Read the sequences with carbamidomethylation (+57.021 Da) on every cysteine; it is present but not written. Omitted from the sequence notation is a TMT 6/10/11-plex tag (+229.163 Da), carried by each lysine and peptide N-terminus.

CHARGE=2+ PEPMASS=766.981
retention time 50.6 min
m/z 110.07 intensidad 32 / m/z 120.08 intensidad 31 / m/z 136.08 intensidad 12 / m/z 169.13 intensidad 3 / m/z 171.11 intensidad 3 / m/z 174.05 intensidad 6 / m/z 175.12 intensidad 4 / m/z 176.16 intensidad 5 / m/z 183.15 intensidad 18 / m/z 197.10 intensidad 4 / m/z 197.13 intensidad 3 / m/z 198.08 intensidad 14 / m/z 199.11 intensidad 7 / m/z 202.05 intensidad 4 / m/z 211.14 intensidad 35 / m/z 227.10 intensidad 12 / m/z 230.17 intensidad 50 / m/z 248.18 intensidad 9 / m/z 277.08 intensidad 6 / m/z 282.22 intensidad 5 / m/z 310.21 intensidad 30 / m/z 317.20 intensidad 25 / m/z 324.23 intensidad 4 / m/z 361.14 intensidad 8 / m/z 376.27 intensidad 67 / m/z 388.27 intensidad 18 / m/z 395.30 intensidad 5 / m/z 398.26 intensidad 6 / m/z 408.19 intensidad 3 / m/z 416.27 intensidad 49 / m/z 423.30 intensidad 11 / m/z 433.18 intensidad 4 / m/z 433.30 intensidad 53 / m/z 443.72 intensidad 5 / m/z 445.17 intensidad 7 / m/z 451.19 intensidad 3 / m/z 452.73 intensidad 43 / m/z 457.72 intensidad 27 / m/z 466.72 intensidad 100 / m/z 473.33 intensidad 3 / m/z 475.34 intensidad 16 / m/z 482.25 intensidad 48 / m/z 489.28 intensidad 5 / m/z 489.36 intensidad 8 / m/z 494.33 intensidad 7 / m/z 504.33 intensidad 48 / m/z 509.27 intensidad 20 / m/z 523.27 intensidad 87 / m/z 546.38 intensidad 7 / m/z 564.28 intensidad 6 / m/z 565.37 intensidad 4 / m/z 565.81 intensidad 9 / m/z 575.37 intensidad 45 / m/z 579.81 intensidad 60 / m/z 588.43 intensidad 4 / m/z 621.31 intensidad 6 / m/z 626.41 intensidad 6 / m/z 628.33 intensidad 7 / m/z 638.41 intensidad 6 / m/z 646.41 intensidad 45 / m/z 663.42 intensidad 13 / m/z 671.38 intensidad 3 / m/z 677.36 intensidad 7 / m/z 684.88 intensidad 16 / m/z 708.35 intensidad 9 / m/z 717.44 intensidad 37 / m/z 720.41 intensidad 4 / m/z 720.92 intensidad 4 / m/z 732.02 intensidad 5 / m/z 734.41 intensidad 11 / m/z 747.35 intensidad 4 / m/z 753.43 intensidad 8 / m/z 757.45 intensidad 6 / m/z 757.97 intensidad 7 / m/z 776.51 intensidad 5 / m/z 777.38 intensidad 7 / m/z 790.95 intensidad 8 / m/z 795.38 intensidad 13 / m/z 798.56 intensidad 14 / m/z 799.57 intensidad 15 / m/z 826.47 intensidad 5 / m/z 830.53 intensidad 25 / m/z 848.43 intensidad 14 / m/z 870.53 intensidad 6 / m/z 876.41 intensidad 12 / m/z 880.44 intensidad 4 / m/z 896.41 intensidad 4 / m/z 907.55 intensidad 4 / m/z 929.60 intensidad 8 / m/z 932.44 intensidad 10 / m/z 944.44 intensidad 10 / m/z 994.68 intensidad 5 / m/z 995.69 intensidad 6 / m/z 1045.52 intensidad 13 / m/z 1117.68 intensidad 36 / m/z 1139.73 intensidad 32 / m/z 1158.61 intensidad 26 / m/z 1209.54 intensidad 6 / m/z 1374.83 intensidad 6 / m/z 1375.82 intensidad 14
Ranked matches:
* SVPLMISSLK, high
Chemical formula: C64[13C]8H127N13[15N]2O18S | Explained intensity: 19% | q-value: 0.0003 | Residues the ladder does not order: P3-L4
Explained peaks: 230.17 -> whole tag, 317.20 -> b1, 376.27 -> y1, 388.27 -> a2, 398.26 -> b2-18, 416.27 -> b2, 489.36 -> y2, 626.41 -> b4, 663.42 -> y4, 757.45 -> b5, 757.97 -> parent-18^2+, 776.51 -> y5, 870.53 -> b6, 907.55 -> y6, 1117.68 -> y8
Probable co-eluting peptide: HDPESHLIPLVLAAAAGK (3+), giving 433.30 -> y2, 482.25 -> b2, 504.33 -> y3, 575.37 -> y4, 646.41 -> y5, 708.35 -> b4, 717.44 -> y6, 795.38 -> b5, 830.53 -> y7, 929.60 -> y8, 932.44 -> b6, 1045.52 -> b7, 1139.73 -> y10, 1158.61 -> b8

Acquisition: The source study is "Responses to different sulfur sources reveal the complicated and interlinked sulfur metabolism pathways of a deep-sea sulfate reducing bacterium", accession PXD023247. This one is from Oceanidesulfovibrio marinus. Experimental condition: run type: fraction series; strain: CS1; material: cells. The peptides result from digestion with trypsin. Spectra from Q Exactive Plus, fragmentation method HCD.